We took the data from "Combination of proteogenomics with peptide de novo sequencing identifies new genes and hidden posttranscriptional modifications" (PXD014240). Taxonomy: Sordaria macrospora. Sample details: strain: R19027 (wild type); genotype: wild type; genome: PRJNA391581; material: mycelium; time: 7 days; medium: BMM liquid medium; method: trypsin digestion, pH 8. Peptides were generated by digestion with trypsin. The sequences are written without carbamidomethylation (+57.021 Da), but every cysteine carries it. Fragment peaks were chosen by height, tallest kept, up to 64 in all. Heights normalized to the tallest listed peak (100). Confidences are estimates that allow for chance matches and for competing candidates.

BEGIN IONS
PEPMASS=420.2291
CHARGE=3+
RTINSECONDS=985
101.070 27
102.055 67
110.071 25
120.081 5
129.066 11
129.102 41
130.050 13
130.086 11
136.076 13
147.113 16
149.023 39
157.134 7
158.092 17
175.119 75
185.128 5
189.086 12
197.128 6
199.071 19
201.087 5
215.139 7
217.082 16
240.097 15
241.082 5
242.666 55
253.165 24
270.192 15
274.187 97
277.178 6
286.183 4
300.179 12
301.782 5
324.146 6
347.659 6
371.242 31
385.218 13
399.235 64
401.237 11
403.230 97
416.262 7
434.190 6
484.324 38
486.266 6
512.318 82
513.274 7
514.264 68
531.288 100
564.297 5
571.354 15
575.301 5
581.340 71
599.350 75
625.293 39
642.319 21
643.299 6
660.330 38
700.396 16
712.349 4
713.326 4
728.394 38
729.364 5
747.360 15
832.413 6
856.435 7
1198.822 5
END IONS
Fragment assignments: 101.070 = immonium Q; 102.055 = immonium E; 158.092 = y(1)-NH3; 175.119 = y(1); 189.086 = internal SE-CO; 199.071 = internal SE-H2O; 217.082 = internal SE; 253.165 = b(2)-NH3; 270.192 = b(2); 274.187 = y(2); 300.179 = b(5)^2+; 371.242 = a(3); 385.218 = y(3)-H2O; 399.235 = b(3); 403.230 = y(3); 484.324 = a(4); 486.266 = internal REIS; 512.318 = b(4); 513.274 = y(4)-H2O; 514.264 = y(4)-NH3; 531.288 = y(4); 564.297 = y(9)-H2O^2+; 571.354 = a(5); 581.340 = b(5)-H2O; 599.350 = b(5); 642.319 = y(5)-H2O; 643.299 = y(5)-NH3; 660.330 = y(5); 700.396 = a(6); 728.394 = b(6); 747.360 = y(6)
Matches:
- LREISEQEVR 0.99
Modified residues: none
Elemental formula: C52H91N17O19
Monoisotopic mass: 1257.6677 Da
Error: -1.8 ppm
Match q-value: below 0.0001
Protein: General stress protein FMN-binding split barrel domain-containing protein (SMACR_00802, A0A8S8ZZU6)
Order taken from the database: L1-R2